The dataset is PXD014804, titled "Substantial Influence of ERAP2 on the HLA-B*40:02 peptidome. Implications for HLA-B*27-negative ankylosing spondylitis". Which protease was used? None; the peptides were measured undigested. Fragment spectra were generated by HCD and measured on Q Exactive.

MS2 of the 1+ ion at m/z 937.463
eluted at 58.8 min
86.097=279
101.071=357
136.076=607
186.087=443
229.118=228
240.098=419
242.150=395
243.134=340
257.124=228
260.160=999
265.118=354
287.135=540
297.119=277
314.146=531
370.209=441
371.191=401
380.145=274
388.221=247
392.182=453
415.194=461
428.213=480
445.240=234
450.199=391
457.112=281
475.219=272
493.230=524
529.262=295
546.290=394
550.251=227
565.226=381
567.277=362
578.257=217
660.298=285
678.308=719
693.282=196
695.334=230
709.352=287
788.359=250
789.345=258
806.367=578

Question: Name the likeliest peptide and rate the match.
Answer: IDYTGQQL
Confidence: confident, 99%

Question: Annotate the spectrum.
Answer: 260.16 [y2], 388.22 [y3], 445.24 [y4], 546.29 [y5], 709.35 [y6], 229.12 [b2], 392.18 [b3], 493.23 [b4], 550.25 [b5], 678.31 [b6], 806.37 [b7], 242.15 [y2-H2O], 370.21 [y3-H2O], 428.21 [y4-NH3], 529.26 [y5-NH3], 475.22 [b4-H2O], 660.30 [b6-H2O], 788.36 [b7-H2O], 789.35 [b7-NH3], 186.09 [internal-GQ], 257.12 [internal-QQ], 265.12 [internal-YT], 287.14 [internal-TGQ], 314.15 [internal-GQQ], 380.15 [internal-DYT], 415.19 [internal-TGQQ], 450.20 [internal-YTGQ], 86.10 [imm(L/I)], 101.07 [imm(Q)], 136.08 [imm(Y)]

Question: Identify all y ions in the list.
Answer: y2, y3, y4, y5 and y6.

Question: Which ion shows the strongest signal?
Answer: m/z 260.160 = y2; the last 2 residues (QL), charge 1+.